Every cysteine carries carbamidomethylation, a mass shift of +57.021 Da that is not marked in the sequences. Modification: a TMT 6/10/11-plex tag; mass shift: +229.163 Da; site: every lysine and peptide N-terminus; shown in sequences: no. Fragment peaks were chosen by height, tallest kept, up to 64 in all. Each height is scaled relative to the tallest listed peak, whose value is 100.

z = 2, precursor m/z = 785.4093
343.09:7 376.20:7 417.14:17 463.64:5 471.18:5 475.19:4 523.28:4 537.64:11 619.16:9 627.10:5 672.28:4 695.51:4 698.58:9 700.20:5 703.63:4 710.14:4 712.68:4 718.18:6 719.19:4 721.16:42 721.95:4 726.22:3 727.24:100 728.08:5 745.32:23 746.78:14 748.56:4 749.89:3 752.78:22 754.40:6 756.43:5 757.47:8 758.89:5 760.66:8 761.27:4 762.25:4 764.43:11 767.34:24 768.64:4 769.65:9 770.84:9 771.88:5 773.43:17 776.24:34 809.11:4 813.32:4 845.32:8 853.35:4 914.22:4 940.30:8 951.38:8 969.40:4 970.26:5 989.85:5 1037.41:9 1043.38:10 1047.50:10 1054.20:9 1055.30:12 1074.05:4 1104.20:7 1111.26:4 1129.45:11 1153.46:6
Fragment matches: 417.14 (y3); 619.16 (y5); 845.32 (y7); 343.09 (b1); 471.18 (b3); 951.38 (b7); 1129.45 (y11-H3PO4); 627.10 (b5-H3PO4); 853.35 (b7-H3PO4); 940.30 (b8-H3PO4); 1055.30 (b9-H3PO4); 776.24 (parent-H2O++)
Candidate: IGASS[+79.9663]LLSDIER (70%); IGAS[+79.9663]SLLSDIER (25%)
The peaks do not settle the modification site.
From protein: Deoxyribose-phosphate aldolase (Dera, Q91YP3)
Location: 288-299
Species: Mus musculus
Observed mass: 1568.804 Da

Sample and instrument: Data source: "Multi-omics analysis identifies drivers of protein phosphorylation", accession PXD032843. The sample was prepared from Mus musculus. Experimental condition: strain: Collaborative Cross strains (mixed in multiplex); material: liver; treatment: fasted 6 hours; extract: Fe-NTA phosphopeptide enrichment; multiplexed samples: male and female mice of 58 Collaborative Cross strains plus pooled reference. Proteolysis was carried out with trypsin. Note that fragmentation was by CID. Fragments were measured at unit resolution, so match them within 0.5 m/z.